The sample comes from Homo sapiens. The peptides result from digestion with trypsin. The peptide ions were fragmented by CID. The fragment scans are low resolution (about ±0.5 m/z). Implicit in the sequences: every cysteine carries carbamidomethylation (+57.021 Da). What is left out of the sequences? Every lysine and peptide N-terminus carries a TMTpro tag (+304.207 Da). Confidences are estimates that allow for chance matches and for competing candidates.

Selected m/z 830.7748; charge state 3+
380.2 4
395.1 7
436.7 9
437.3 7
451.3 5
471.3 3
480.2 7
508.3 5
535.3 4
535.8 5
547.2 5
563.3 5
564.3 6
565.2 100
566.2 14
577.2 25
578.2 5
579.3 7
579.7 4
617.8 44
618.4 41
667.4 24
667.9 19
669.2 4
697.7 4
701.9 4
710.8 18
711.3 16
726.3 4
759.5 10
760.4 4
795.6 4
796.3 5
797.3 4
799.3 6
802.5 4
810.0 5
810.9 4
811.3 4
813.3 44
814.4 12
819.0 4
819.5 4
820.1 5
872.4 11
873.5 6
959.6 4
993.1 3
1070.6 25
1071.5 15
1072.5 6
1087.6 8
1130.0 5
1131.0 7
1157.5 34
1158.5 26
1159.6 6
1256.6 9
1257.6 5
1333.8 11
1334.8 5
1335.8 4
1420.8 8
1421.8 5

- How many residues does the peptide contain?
  Peptide length = 19 residues.

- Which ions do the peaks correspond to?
  617.8 is b8++; 618.4 is a3; 1157.5 is y10; 1158.5 is y10 13C; 1070.6 is y9 or b7-NH3; 667.4 is b9++; 710.8 is b10++; 872.4 is b5; 1333.8 is b9; 759.5 is b4; 1256.6 is y11; 436.7 is b5++; 1420.8 is b10; 1087.6 is b7; 395.1 is y3; 579.3 is y10++; 873.5 is b5 13C; 535.8 is y9++; 508.3 is y4; 1421.8 is b10 13C; 1334.8 is b9 13C; 1257.6 is y11 13C; 810.0 is y14++; 959.6 is b6; 760.4 is b4 13C

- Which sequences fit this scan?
  NVQLLSQFVSPFTGCIYGR
Reliability: 99%
Competing matches: none in contention

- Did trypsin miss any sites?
  No.